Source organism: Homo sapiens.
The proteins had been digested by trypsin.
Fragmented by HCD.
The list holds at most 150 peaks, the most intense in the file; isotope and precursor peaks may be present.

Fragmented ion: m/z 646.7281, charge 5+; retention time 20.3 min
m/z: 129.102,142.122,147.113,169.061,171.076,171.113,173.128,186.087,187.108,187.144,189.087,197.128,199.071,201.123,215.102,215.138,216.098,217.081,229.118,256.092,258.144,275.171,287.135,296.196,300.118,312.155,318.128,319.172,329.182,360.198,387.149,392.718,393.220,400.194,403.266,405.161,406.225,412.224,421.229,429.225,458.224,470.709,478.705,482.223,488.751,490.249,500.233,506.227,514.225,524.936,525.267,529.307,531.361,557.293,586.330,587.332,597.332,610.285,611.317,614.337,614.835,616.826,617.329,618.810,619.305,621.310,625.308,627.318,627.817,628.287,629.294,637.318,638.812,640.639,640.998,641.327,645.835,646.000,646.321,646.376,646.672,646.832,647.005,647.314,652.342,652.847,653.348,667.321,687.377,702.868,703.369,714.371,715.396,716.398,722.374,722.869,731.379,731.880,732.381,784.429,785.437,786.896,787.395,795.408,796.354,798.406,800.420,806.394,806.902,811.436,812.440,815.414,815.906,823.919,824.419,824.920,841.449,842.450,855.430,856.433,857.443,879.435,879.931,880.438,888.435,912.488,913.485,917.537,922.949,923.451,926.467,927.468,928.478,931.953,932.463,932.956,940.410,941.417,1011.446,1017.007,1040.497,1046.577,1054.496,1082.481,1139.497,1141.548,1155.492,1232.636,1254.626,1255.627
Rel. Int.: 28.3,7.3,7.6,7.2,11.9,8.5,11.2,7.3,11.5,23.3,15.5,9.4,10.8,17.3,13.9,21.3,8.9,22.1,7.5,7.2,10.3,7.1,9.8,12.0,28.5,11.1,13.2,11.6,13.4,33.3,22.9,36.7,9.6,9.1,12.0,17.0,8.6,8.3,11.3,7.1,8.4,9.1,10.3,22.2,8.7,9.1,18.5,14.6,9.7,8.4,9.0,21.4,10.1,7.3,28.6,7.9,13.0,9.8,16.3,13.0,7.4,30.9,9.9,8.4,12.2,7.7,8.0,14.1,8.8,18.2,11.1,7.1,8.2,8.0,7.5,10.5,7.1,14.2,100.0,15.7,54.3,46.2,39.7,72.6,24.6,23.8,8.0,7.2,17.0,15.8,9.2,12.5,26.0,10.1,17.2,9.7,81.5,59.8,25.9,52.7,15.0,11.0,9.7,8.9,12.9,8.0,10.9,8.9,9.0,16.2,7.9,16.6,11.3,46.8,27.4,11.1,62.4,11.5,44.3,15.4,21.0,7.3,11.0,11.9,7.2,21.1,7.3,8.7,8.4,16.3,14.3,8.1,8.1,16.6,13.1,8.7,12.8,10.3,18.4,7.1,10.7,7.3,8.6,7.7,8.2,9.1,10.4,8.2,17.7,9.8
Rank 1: LTVENSPKQEAGISEGQGTAGEEEEKKKQK, 90%
Share of listed intensity explained: 34%
Source protein: Density-regulated protein (DENR, O43583)
Taxon: Homo sapiens
Peak annotations: 147.113 [y1], 275.171 [y2], 403.266 [y3], 531.361 [y4], 917.537 [y7], 1046.577 [y8], 1232.636 [y10], 616.826 [y10(2+)], 652.342 [y11(2+)], 702.868 [y12(2+)], 731.379 [y13(2+)], 795.408 [y14(2+)], 823.919 [y15(2+)], 888.435 [y16(2+)], 931.953 [y17(2+)], 1017.007 [y19(2+)], 215.138 [b2], 557.293 [b5], 1254.626 [b12], 129.102 [y1-18], 258.144 [y2-17], 722.374 [y13-18(2+)], 786.896 [y14-17(2+)], 815.414 [y15-17(2+)], 879.435 [y16-18(2+)], 879.931 [y16-17(2+)], 922.949 [y17-18(2+)], 923.451 [y17-17(2+)], 197.128 [b2-18], 296.196 [b3-18], 618.810 [b12-18(2+)], 619.305 [b12-17(2+)], 187.144 [a2], 287.135 [QGT internal], 329.182 [AGIS internal], 387.149 [AGEE internal], 611.317 [PKQEAG internal], 617.329 [y10(2+) isotope], 652.847 [y11(2+) isotope], 653.348 [y11(2+) 2nd isotope], 703.369 [y12(2+) isotope], 722.869 [y13-18(2+) isotope], 731.880 [y13(2+) isotope], 732.381 [y13(2+) 2nd isotope], 787.395 [y14-17(2+) isotope], 824.419 [y15(2+) isotope], 824.920 [y15(2+) 2nd isotope], 880.438 [y16-17(2+) isotope], 932.463 [y17(2+) isotope], 932.956 [y17(2+) 2nd isotope], 1255.627 [b12 isotope]